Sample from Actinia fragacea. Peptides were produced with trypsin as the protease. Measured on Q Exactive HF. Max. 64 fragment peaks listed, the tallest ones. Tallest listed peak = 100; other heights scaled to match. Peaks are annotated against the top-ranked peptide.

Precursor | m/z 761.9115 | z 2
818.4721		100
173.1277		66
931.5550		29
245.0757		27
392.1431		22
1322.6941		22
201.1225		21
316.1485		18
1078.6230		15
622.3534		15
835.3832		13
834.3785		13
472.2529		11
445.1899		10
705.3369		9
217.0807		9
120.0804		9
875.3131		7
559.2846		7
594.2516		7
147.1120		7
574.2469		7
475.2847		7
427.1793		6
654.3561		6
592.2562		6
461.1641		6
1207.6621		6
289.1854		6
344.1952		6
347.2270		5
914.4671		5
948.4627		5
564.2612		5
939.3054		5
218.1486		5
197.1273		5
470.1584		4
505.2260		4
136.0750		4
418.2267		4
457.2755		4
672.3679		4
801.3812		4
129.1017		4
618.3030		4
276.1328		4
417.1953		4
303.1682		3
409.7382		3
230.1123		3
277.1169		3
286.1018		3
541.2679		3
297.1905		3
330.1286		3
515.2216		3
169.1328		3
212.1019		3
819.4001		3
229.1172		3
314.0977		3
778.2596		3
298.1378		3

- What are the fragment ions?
  147.1120	y(1) +K
347.2270	y(3) +SL
475.2847	y(4) +Q
622.3534	y(5) +F
818.4721	y(7) +PV
409.7382	y(7)^2
931.5550	y(8) +L
1078.6230	y(9) +F
1207.6621	y(10) +E
1322.6941	y(11) +D
201.1225	b(2) +SI
316.1485	b(3) +D
445.1899	b(4) +E
592.2562	b(5) +F
705.3369	b(6) +L
129.1017	y(1)-H2O
457.2755	y(4)-H2O
298.1378	b(3)-H2O
427.1793	b(4)-H2O
574.2469	b(5)-H2O
173.1277	a(2)
417.1953	a(4)
564.2612	a(5)
169.1328	internal PV-CO
197.1273	internal PV
217.0807	internal DE-CO
229.1172	internal ID
245.0757	internal DE
276.1328	internal FQ
277.1169	internal EF
344.1952	internal PVF
392.1431	internal DEF
472.2529	internal PVFQ
505.2260	internal IDEF
559.2846	internal PVFQS
672.3679	internal PVFQSL
120.0804	F immonium

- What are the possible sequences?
  1. SIDEFLPVFQSLK - 99%

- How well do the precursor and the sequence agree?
  Calculated m/z 761.9112 implies an error of +0.4 ppm.

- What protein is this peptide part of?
  Myosin-2 essential light chain-like (LOC116290646, A0A6P8HLU3, Actinia tenebrosa), residues 65 to 77.

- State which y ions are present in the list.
  y1, y3, y4, y5, y7, y8, y9, y10 and y11.

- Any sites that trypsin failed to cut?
  Count: 0.